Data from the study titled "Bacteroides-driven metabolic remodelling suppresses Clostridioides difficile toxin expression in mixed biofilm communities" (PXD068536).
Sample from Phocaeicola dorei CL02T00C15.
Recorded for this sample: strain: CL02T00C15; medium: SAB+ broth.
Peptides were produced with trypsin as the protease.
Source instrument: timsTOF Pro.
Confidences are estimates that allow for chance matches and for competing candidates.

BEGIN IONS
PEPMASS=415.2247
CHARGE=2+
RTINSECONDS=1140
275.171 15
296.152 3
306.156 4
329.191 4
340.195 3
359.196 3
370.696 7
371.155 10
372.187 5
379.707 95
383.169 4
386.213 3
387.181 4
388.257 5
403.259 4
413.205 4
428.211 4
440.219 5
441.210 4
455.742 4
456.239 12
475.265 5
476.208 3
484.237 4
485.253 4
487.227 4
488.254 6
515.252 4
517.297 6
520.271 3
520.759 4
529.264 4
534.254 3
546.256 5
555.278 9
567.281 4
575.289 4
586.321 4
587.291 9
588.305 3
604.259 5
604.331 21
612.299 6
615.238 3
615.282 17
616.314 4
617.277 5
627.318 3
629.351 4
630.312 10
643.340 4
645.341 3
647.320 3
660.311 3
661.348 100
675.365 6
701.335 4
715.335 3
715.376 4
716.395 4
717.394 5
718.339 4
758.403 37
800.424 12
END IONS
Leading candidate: APGSEIAGK
Certainty: 0.99
Other candidates: none
Molecular formula: C35H60N10O13 | Calculated mass: 828.4341 Da | Matched intensity: 56% | Bond coverage: 6 of 8 | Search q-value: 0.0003 | From protein: Phosphate acetyltransferase (pta, A0AAP2H308) | Residues: 260-268 | Taxon: Phocaeicola dorei | Measured neutral mass: 828.435 Da | Order not fixed by the main ion series: A7-K9
Ions assigned: 275.17 is y3 | 388.26 is y4 | 517.30 is y5 | 604.33 is y6 | 661.35 is y7 | 758.40 is y8 | 379.71 is y8 2+ | 555.28 is b6 | 586.32 is y6-H2O | 643.34 is y7-H2O | 370.70 is y8-H2O 2+ | 371.16 is int(PGSE)